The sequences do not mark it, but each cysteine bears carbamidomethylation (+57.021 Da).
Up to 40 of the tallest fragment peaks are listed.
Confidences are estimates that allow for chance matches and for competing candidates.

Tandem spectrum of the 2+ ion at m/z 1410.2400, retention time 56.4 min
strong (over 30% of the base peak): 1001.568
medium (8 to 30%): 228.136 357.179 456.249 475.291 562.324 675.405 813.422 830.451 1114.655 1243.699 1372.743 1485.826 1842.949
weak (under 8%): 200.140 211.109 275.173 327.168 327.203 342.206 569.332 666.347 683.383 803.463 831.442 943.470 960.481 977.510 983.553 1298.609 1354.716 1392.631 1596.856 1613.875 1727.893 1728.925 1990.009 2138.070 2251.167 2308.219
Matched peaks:
m/z 275.17: y2
m/z 475.29: y4
m/z 562.32: y5
m/z 675.41: y6
m/z 803.46: y7
m/z 1001.57: y9
m/z 1114.66: y10
m/z 1243.70: y11
m/z 1372.74: y12
m/z 1485.83: y13
m/z 1613.88: y14
m/z 1728.93: y15
m/z 1842.95: y16
m/z 1990.01: y17
m/z 2251.17: y19
m/z 228.14: b2
m/z 357.18: b3
m/z 456.25: b4
m/z 569.33: b5
m/z 683.38: b6
m/z 830.45: b7
m/z 977.51: b8
m/z 983.55: y9-18
m/z 1354.72: y12-18
m/z 1596.86: y14-17
m/z 211.11: b2-17
m/z 666.35: b6-17
m/z 813.42: b7-17
m/z 960.48: b8-17
m/z 200.14: a2
m/z 327.17: internal PTQ
m/z 327.20: internal VLN
m/z 342.21: internal LEV
Rank 1: NLEVLNFFNN[Deamidated]QIEELPTQISSLQK
Confidence: 0.90
Alternatives: NLEVLNFFNNQ[Deamidated]IEELPTQISSLQK (prob. 0.05)
Positional isomers that this scan does not fully resolve.
PTMs: deamidation on N10; Chemical formula: C126H199N31O42; Share of listed intensity explained: 93%; Protein match: Ras suppressor protein 1 (RSU1, Q15404); Protein positions: 64-87; Order not shown by the fragments: N1-L2, P16-T17, S21-L22, Q23-K24

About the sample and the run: Sample: Homo sapiens. Protein cleavage by trypsin. Method used for fragmentation: HCD.